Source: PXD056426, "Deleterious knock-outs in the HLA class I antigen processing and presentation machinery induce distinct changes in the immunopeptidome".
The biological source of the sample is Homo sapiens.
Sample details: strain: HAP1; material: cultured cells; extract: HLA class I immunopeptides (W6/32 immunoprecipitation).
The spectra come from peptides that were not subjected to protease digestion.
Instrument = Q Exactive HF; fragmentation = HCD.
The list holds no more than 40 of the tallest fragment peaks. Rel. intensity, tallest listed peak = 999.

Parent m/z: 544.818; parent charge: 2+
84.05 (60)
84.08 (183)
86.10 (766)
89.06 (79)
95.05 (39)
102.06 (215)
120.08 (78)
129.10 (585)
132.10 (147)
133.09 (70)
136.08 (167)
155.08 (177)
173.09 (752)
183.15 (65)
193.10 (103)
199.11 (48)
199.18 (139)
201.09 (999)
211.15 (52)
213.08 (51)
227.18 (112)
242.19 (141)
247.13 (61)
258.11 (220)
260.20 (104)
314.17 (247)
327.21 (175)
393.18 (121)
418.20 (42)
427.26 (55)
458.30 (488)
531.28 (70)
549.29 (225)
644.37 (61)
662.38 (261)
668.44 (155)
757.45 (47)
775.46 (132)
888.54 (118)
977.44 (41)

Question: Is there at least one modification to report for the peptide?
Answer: No, nothing to report.

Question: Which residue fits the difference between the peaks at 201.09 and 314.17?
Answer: Observed 113.08, residue mass 113.08, matched to leucine or isoleucine (L/I).

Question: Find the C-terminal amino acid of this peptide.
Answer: Leucine or isoleucine, L/I.

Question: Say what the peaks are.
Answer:
y(1) +L	132.10
y(2) +D	247.13
y(5) +KSS	549.29
y(6) +L	662.38
y(7) +L	775.46
y(8) +L	888.54
b(2) +AE	201.09
b(3) +L	314.17
b(4) +L	427.26
b(6) +LK	668.44
y(5)-H2O	531.28
y(6)-H2O	644.37
y(7)-H2O	757.45
a(2)	173.09
int LL-CO	199.18
int LL	227.18
int LK	242.19
int KSSD	418.20
immonium E-H2O	84.05
immonium K-NH3	84.08
immonium L/I	86.10
immonium E	102.06

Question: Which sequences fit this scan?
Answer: AELLLKSSDL (secure)

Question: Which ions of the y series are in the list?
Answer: y1, y2, y5, y6, y7 and y8.

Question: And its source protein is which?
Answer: Mediator of RNA polymerase II transcription subunit 12 (MED12, Q93074), residues 905 to 914.

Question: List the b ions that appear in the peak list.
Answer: b2, b3, b4 and b6.